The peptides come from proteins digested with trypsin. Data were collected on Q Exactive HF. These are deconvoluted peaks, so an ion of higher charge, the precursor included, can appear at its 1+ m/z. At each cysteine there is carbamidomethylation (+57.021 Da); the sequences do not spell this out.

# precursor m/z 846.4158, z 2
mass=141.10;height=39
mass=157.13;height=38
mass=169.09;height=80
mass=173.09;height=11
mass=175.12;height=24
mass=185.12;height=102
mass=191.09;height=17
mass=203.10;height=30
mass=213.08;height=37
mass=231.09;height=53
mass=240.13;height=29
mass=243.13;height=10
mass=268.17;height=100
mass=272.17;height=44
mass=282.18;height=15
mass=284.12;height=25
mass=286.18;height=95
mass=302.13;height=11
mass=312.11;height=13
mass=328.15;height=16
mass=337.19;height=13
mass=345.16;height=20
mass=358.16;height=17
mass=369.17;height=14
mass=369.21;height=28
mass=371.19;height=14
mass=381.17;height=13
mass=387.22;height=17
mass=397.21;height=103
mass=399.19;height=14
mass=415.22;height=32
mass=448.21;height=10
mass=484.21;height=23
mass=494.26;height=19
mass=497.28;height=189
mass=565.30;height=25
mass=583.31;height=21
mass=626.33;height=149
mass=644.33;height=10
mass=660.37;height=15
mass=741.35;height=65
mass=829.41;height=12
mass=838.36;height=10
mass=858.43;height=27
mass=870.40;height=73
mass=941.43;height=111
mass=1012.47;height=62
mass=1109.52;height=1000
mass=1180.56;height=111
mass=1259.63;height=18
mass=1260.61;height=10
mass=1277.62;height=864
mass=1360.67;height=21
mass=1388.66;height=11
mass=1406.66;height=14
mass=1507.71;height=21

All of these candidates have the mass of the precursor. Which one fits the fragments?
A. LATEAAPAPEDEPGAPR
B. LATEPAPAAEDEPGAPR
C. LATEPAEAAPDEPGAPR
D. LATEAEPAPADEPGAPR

B, that is, LATEPAPAAEDEPGAPR.

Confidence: firm
Annotated peaks: 272.17 -> y2 | 497.28 -> y5 | 626.33 -> y6 | 741.35 -> y7 | 870.40 -> y8 | 941.43 -> y9 | 1012.47 -> y10 | 1109.52 -> y11 | 1180.56 -> y12 | 1277.62 -> y13 | 1406.66 -> y14 | 1507.71 -> y15 | 286.18 -> b3 | 415.22 -> b4 | 583.31 -> b6 | 1388.66 -> y14-18 | 268.17 -> b3-18 | 397.21 -> b4-18 | 494.26 -> b5-18 | 565.30 -> b6-18 | 284.12 -> EPG internal | 328.15 -> TEP internal | 337.19 -> PAPA internal | 399.19 -> ATEP internal | 484.21 -> PAAED internal